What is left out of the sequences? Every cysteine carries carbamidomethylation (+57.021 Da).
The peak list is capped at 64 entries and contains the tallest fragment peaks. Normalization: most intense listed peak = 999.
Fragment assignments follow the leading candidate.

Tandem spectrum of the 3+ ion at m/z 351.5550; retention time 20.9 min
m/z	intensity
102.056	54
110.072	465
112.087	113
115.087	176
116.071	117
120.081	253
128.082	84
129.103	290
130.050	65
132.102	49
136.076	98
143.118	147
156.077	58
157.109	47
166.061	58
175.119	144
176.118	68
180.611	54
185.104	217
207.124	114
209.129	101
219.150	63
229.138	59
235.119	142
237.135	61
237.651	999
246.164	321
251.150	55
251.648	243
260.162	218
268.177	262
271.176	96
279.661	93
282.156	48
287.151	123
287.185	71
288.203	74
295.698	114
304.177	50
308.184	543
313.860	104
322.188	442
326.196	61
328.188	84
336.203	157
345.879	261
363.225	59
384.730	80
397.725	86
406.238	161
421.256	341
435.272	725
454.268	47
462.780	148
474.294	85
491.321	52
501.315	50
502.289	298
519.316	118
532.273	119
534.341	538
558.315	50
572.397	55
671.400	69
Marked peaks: 132.102 -> y1, 288.203 -> y2, 435.272 -> y3, 534.341 -> y4, 671.400 -> y5, 336.203 -> y5^2, 384.730 -> y6^2, 462.780 -> y7^2, 519.316 -> b4, 260.162 -> b4^2, 271.176 -> y2-NH3, 454.268 -> y7-NH3^2, 268.177 -> b2-NH3, 502.289 -> b4-NH3, 251.648 -> b4-NH3^2, 491.321 -> a4, 345.879 -> precursor-NH3^3, 110.072 -> Imm-H, 112.087 -> Imm-R-NH3, 120.081 -> Imm-F
First choice: KRPHVFRL
Conf.: confident, 99%
Modified residues: none
Theoretical neutral mass: 1051.6403 Da
Explained intensity: 40%
Bonds covered: 7 of 7
Measured neutral mass: 1051.643 Da
Order taken from the database: none

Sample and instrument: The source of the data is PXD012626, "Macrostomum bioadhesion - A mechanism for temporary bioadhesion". The origin of the sample is Macrostomum lignano. Conditions of this sample: strain: DV1; material: tail tissue; extract: deglycosylated. The protein sample was treated with Lys-N for digestion. These are HCD spectra acquired on Q Exactive.